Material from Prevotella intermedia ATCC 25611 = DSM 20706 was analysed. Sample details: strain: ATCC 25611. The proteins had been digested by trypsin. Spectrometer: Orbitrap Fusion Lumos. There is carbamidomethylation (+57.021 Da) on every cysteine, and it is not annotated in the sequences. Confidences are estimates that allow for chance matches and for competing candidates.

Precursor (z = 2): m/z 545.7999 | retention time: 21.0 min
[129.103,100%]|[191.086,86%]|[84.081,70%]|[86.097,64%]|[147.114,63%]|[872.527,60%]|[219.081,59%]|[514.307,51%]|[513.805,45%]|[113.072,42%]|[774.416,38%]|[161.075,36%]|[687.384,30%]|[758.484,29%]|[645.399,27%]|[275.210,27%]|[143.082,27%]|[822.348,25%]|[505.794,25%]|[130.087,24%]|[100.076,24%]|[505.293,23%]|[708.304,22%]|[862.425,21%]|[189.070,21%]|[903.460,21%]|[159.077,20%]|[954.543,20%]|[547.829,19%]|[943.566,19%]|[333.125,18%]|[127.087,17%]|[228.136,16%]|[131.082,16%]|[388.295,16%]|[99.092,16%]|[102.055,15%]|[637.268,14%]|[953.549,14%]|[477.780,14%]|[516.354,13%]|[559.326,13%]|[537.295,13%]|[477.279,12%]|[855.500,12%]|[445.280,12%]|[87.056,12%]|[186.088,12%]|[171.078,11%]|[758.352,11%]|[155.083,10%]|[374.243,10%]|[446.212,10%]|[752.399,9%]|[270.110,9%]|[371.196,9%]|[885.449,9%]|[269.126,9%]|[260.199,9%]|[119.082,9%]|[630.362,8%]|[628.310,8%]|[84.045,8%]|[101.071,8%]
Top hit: M[Oxidation]ANLEQLKK (confidence 0.99)
Theoretical neutral mass: 1089.5852 Da
Bond coverage: 8 of 8
Residues the ladder does not order: none
Annotation: 129.10 y1-H2O | 191.09 a2 | 84.08 immonium K-NH3 | 86.10 immonium L/I | 147.11 y1 | 872.53 y7 | 219.08 b2 | 514.31 prec-CH4SO^2+i | 513.81 prec-CH4SO^2 | 758.48 y6 | 645.40 y5 | 275.21 y2 | 130.09 y1-NH3 | 943.57 y8 | 333.13 b3 | 388.30 y3 | 102.06 immonium E | 516.35 y4 | 537.30 prec-NH3^2 | 855.50 y7-NH3 | 87.06 immonium N | 155.08 b2-CH4SO | 446.21 b4 | 752.40 b7-CH4SO | 371.20 internal LEQ | 269.13 b3-CH4SO | 84.05 immonium E-H2O | 101.07 immonium Q